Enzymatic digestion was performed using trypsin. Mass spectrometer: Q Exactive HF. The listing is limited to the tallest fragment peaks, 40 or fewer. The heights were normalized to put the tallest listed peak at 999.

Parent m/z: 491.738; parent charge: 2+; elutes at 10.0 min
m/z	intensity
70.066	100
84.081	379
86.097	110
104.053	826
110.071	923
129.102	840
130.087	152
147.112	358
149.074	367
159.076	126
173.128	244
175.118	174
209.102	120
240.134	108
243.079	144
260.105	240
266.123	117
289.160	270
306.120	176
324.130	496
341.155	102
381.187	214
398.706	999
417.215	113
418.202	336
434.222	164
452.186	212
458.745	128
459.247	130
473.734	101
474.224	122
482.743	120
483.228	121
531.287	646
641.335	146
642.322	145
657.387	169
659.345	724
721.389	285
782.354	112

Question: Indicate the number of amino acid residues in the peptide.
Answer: It contains 9 residues.

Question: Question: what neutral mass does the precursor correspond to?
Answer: 981.461 Da, the result of (m/z minus 1.00728) times 2.

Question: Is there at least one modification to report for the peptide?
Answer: No, none to report.

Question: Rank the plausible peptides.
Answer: DAHQIEGGR
Estimated confidence: 99%

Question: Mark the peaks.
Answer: 175.118 (y(1)+), 289.160 (y(3)+), 418.202 (y(4)+), 531.287 (y(5)+), 659.345 (y(6)+), 398.706 (y(7)++), 434.222 (y(8)++), 324.130 (b(3)+), 452.186 (b(4)+), 641.335 (y(6)-H2O+), 642.322 (y(6)-NH3+), 306.120 (b(3)-H2O+), 159.076 (a(2)+), 483.228 (prec-NH3++), 209.102 (internal AH), 266.123 (internal HQ), 86.097 (immonium L/I), 110.071 (immonium H)

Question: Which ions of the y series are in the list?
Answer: y1, y3, y4, y5, y6, y7 and y8.

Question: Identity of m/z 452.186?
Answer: You are looking at b(4)+ at m/z 452.186, which corresponds to the first 4 residues (DAHQ), charge 1+.